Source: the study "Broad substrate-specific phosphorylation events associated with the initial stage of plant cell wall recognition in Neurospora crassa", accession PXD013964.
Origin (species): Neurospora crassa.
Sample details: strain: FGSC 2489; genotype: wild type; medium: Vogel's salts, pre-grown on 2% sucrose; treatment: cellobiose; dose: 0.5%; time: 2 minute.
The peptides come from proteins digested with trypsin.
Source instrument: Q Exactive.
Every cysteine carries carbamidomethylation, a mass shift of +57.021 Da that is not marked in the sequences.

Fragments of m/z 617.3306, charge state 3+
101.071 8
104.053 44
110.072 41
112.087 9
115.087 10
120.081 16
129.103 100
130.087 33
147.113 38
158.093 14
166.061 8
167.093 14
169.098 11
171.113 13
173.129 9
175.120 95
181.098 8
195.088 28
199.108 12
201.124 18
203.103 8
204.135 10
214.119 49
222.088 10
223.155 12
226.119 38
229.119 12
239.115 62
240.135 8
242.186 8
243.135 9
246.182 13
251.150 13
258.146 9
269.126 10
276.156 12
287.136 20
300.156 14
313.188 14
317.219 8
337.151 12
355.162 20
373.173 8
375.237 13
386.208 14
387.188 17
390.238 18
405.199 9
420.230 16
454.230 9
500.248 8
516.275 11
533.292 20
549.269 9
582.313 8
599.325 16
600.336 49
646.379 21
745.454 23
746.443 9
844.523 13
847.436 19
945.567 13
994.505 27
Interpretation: MNKPTTTMTVVLKEEK
Match probability: 99%
Other possibilities: n/a
Modifications: none
Formula: C79H140N20O26S2
Monoisotopic mass: 1848.9689 Da
Share of listed intensity explained: 30%
Bonds covered: 8 of 15
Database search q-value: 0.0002
From protein: Large ribosomal subunit protein uL22m (mrpl22, Q7S5N0)
Residues: 313-328
Observed mass: 1848.970 Da
Annotated peaks:
| m/z | ion |
|---|---|
| 129.10 | y1-H2O |
| 104.05 | imm M |
| 147.11 | y1 |
| 130.09 | y1-NH3 |
| 745.45 | y6 |
| 646.38 | y5 |
| 533.29 | y4 |
| 387.19 | y3-H2O |
| 300.16 | internal-PTT |
| 844.52 | y7 |
| 945.57 | y8 |
| 276.16 | y2 |
| 405.20 | y3 |
| 258.15 | y2-H2O |
| 203.10 | y3^2+ |